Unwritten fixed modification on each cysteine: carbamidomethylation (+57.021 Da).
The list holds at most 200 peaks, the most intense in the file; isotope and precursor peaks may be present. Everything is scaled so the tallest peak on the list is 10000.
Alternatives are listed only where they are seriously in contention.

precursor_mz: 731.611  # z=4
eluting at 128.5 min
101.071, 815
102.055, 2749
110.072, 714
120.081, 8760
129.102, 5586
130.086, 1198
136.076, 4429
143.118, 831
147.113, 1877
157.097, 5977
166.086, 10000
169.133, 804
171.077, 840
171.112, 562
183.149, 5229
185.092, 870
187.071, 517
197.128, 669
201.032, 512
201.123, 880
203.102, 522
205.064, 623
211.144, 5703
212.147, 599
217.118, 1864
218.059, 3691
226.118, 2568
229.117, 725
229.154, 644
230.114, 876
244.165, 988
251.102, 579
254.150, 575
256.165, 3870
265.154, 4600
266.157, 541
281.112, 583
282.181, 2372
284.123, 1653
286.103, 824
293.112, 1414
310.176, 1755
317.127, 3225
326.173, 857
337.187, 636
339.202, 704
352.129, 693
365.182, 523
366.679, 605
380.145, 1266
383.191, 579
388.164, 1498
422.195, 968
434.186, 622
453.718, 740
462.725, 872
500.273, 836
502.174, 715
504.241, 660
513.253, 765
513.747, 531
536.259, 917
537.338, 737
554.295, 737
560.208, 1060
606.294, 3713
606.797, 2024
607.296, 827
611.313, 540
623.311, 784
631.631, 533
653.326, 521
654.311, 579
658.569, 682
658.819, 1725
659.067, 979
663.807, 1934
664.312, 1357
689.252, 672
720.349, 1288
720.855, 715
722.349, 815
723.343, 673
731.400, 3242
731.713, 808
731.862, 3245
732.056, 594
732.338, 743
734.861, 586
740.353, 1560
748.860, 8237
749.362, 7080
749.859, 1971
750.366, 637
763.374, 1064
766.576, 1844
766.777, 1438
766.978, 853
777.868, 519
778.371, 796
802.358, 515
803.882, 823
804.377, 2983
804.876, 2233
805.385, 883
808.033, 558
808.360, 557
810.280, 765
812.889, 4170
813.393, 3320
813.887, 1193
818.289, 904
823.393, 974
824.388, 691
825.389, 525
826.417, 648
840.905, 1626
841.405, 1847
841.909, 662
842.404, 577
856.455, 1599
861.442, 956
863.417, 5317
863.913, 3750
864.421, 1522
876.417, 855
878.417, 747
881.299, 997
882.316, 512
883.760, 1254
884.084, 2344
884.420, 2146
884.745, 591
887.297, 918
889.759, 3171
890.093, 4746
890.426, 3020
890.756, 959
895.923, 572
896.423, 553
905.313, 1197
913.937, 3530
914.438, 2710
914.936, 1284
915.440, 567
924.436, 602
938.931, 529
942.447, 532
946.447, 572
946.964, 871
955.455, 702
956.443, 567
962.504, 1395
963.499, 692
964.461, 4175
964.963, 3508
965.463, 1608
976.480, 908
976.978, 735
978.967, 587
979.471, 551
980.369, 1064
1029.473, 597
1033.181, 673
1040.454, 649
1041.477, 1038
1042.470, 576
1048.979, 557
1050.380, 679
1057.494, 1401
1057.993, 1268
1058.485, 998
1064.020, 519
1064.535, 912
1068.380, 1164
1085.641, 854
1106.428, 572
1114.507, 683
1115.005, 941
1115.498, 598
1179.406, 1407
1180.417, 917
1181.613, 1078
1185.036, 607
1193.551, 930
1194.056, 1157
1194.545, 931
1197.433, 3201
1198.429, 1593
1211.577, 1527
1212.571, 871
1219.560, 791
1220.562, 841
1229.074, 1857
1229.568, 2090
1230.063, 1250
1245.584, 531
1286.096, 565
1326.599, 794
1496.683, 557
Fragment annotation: 101.071: imm(Q), 102.055: imm(E), 129.102: a2, 130.086: y1-NH3, 136.076: imm(Y), 147.113: y1, 157.097: b2, 230.114: int AGT, 256.165: b3, 282.181: int PLA, 310.176: y2, 339.202: int PLAG, 537.338: b6, 606.294: y10 2+, 606.797: y10 2+ M+1, 607.296: y10 2+ M+2, 663.807: y11 2+, 664.312: y11 2+ M+1, 720.349: y12 2+, 720.855: y12 2+ M+1, 740.353: y13-NH3 2+, 748.860: y13 2+, 749.362: y13 2+ M+1, 749.859: y13 2+ M+2, 750.366: y13 2+ M+3, 803.882: y14-H2O 2+, 804.377: y14-NH3 2+, 804.876: y14-NH3 2+ M+1, 805.385: y14-NH3 2+ M+2, 812.889: y14 2+, 813.393: y14 2+ M+1, 813.887: y14 2+ M+2, 863.417: y15 2+, 863.913: y15 2+ M+1, 864.421: y15 2+ M+2, 913.937: y16 2+, 914.438: y16 2+ M+1, 914.936: y16 2+ M+2, 915.440: y16 2+ M+3, 955.455: y17-H2O 2+, 964.461: y17 2+, 964.963: y17 2+ M+1, 965.463: y17 2+ M+2, 1041.477: y8, 1048.979: y19-NH3 2+, 1057.494: y19 2+, 1057.993: y19 2+ M+1, 1058.485: y19 2+ M+2, 1185.036: y22-H2O 2+, 1211.577: y10, 1212.571: y10 M+1, 1220.562: y23-H2O 2+, 1286.096: y24 2+, 1326.599: y11
ID: GVVPLAGTDGETTTQGLDGLSERCAQYK
Match probability: 0.25
Alternative assignments: none close
Observed mass: 2922.415 Da

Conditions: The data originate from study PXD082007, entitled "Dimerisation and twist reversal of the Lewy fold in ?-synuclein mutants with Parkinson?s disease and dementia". In terms of species, the sample is from Homo sapiens. Conditions of this sample: material: brain; extract: sarkosyl-insoluble fraction; method: label-free LC-MS/MS, Q Exactive Plus. Digestion was done with trypsin. MS2 fragmentation method: HCD.